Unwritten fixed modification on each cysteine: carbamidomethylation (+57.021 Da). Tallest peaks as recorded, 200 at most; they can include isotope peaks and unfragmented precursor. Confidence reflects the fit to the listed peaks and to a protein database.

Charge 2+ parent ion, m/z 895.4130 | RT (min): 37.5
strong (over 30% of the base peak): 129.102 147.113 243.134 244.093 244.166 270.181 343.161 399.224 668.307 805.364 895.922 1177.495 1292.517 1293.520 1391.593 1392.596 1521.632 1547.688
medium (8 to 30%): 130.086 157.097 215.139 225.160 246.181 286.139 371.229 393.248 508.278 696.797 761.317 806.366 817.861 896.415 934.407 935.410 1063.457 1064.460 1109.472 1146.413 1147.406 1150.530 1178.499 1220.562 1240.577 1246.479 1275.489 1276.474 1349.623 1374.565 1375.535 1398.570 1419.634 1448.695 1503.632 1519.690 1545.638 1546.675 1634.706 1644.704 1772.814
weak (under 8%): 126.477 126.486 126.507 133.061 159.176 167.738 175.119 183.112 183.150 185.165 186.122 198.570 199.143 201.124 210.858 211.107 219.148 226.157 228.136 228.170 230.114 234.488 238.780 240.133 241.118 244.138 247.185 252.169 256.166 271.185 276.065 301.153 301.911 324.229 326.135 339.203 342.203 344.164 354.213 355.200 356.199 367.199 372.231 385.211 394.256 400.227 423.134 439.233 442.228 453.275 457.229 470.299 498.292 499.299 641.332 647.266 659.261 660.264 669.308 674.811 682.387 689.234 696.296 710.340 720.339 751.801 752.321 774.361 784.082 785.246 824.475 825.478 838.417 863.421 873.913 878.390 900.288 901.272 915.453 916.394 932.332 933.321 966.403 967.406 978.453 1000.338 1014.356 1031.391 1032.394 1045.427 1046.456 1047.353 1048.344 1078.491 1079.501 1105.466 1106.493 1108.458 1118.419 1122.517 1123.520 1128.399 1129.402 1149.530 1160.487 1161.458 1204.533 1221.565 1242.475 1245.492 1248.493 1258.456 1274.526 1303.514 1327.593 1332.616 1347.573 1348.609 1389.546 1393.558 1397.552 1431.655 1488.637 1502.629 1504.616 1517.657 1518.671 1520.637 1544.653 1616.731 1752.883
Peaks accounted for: 1292.517: y_10, 1293.520: y_10 isotope, 270.181: b_3, 243.134: int. IE, 129.102: a_2, 399.224: b_4, 1392.596: y_11 isotope, 805.364: y_6, 147.113: y_1, 668.307: y_5, 1177.495: y_9, 244.093: int. NE, 1391.593: y_11, 934.407: y_7, 157.097: b_2, 1178.499: y_9 isotope, 130.086: y_1-NH3, 393.248: y_3, 246.181: y_2, 806.366: y_6 isotope, 935.410: y_7 isotope, 215.139: int. IE-CO, 371.229: a_4, 1275.489: y_10-NH3, 1063.457: y_8, 1064.460: y_8 isotope, 1374.565: y_11-NH3, 508.278: y_4, 1397.552: b_12, 1520.637: y_12, 342.203: int. VIE, 1502.629: y_12-H2O, 400.227: b_4 isotope, 470.299: a_5, 372.231: a_4 isotope, 1123.520: b_10 isotope, 669.308: y_5 isotope, 1122.517: b_10, 457.229: int. IEVD, 498.292: b_5, 696.296: y_11^2+, 1544.653: b_13, 1105.466: b_10-NH3, 710.340: b_7-NH3, 751.801: y_12-H2O^2+, 916.394: y_7-H2O, 1274.526: y_10-H2O, 1045.427: y_8-H2O, 244.138: int. IE isotope, 423.134: int. CDF, 228.170: y_2-H2O, 276.065: int. CD, 252.169: b_3-H2O, 499.299: b_5 isotope, 271.185: b_3 isotope, 247.185: y_2 isotope
Match: GVIEVDNEEHCDFVK [fairly confident, 90%]
Modified residues: only the fixed ones
Chemical formula: C76H116N20O28S
Calculated monoisotopic mass: 1788.7989 Da
Precursor error: +7.0 ppm
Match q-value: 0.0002
Protein match: Septin-type G domain-containing protein (SMACR_00919, A0A8S8ZRU6)
Protein positions: 308-322
Species: Sordaria macrospora
Cleavage: one end was not made by the enzyme

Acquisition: Sample source (organism): Sordaria macrospora. Sample conditions: strain: R19027 (wild type); genotype: wild type; genome: PRJNA391581; material: mycelium; time: 7 days; medium: BMM liquid medium; method: trypsin digestion, pH 8. Peptides were produced with trypsin as the protease.